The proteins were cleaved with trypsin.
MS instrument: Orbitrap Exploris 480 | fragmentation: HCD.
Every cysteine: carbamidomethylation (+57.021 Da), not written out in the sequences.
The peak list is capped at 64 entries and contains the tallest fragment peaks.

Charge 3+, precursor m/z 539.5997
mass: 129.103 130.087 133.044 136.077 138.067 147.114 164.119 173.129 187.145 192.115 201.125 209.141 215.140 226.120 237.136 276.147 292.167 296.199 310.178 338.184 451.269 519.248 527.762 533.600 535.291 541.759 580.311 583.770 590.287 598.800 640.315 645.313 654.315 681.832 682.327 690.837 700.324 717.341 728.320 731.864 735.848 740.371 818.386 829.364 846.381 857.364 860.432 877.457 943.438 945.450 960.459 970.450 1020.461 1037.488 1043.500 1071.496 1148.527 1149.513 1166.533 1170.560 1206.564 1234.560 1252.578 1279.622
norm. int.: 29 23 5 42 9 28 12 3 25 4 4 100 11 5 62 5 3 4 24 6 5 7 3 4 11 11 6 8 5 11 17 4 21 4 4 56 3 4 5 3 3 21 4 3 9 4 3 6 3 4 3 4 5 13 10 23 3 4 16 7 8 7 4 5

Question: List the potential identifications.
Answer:
1. HVTLECGREPQYK | 99%

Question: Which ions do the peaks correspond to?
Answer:
- y1, 147.114
- y2, 310.178
- y4, 535.291
- y7, 877.457
- y8, 1037.488
- y8(2+), 519.248
- y9, 1166.533
- y9(2+), 583.770
- y10, 1279.622
- y10(2+), 640.315
- y11(2+), 690.837
- y12(2+), 740.371
- b2, 237.136
- b3, 338.184
- b4, 451.269
- b5, 580.311
- b9(2+), 541.759
- b10(2+), 590.287
- b11(2+), 654.315
- b12(2+), 735.848
- y1-H2O, 129.103
- y1-NH3, 130.087
- y2-H2O, 292.167
- y7-NH3, 860.432
- y8-NH3, 1020.461
- y9-H2O, 1148.527
- y9-NH3, 1149.513
- y11-H2O(2+), 681.832
- y11-NH3(2+), 682.327
- y12-NH3(2+), 731.864
- b11-H2O(2+), 645.313
- a2, 209.141
- precursor-H2O(3+), 533.600
- int(VT-CO), 173.129
- int(TL-CO), 187.145
- int(VT), 201.125
- int(TL), 215.140
- int(PQ), 226.120
- immonium C(cam), 133.044
- immonium Y, 136.077

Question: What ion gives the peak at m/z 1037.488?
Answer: The ion observed at m/z 1037.488 is y8. It represents the last 8 residues (CGREPQYK), charge 1+.

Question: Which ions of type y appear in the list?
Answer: y1, y2, y4, y7, y8, y9, y10, y11 and y12.